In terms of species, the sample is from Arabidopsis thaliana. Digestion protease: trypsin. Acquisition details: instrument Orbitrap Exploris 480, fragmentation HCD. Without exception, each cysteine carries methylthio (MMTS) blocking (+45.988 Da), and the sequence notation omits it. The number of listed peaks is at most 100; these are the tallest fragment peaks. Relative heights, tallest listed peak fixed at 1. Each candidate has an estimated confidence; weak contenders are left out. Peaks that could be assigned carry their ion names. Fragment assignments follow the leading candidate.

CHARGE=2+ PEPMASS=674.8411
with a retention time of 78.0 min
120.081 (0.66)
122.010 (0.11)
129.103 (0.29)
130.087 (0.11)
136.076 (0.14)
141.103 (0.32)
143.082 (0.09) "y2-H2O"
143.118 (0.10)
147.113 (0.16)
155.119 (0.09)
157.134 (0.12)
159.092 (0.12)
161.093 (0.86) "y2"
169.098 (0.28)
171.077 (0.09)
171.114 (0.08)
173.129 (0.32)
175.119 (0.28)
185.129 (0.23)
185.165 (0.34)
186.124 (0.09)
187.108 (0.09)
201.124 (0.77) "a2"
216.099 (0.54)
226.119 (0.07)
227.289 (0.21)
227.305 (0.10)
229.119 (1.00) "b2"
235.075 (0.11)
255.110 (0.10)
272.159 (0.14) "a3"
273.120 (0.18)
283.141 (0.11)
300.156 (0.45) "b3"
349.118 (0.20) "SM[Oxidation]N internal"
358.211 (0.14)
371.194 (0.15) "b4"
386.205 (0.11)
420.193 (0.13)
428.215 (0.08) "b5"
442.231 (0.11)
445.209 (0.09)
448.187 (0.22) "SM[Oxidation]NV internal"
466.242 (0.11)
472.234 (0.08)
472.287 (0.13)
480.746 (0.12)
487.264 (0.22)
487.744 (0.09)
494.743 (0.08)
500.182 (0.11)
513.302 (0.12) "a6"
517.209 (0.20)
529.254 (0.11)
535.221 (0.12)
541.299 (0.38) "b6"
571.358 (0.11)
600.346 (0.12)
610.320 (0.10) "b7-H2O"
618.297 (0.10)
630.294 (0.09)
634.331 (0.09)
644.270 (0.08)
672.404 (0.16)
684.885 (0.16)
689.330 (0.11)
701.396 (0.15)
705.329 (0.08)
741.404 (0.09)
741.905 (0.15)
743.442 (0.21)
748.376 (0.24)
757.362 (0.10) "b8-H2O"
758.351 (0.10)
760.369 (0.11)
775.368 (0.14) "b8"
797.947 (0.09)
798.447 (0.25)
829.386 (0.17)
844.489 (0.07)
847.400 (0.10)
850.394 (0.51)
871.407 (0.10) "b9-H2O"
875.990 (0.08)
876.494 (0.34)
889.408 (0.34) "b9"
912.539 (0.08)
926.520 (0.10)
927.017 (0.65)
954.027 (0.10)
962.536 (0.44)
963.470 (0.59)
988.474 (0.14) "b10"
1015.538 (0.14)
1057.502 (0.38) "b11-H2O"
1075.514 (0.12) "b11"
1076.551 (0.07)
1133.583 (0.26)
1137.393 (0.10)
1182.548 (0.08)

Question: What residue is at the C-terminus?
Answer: A, alanine.

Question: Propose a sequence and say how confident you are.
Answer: VEAAGLSM[Oxidation]NVSLAA - high

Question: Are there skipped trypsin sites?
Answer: Zero.

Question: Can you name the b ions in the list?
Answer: b2, b3, b4, b5, b6, b8, b9, b10 and b11.

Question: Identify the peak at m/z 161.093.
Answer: The peak at m/z 161.093 belongs to y2, i.e. the last 2 residues (AA), charge 1+.